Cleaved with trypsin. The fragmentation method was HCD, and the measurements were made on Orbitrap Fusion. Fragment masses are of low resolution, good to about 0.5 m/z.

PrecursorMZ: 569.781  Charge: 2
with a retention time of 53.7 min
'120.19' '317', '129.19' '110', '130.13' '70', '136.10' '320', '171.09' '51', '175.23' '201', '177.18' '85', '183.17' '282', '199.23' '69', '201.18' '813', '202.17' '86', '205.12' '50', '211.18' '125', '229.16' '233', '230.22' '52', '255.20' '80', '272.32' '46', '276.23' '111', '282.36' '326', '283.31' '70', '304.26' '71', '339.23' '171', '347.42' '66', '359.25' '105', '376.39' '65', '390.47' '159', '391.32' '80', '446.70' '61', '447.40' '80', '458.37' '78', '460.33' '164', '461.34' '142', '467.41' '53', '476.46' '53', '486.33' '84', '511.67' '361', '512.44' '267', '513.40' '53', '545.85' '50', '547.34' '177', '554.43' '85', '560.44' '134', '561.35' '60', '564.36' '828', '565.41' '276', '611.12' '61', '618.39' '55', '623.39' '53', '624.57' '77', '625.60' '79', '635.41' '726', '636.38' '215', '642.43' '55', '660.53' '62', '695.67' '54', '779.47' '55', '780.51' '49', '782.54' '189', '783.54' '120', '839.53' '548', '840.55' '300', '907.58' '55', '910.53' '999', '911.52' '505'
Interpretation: EAFGVAM(ox)LER
Probability: 98%
Chemical formula: C49H79N13O16S
Theoretical neutral mass: 1137.5488 Da
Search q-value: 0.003
Observed mass: 1137.547 Da
Residues whose order the peaks leave open: E1-A2, F3-V5, M7-L8
Ion assignments: y4 = 564.36, b2 = 201.18, y5 = 635.41, Imm-F = 120.19, b2-H2O = 183.17, y4 iso1 = 565.41, y5 iso1 = 636.38, y1 = 175.23, y4-NH3 or a6 = 547.34, b5-H2O = 486.33, y2 = 304.26, y5-NH3 = 618.39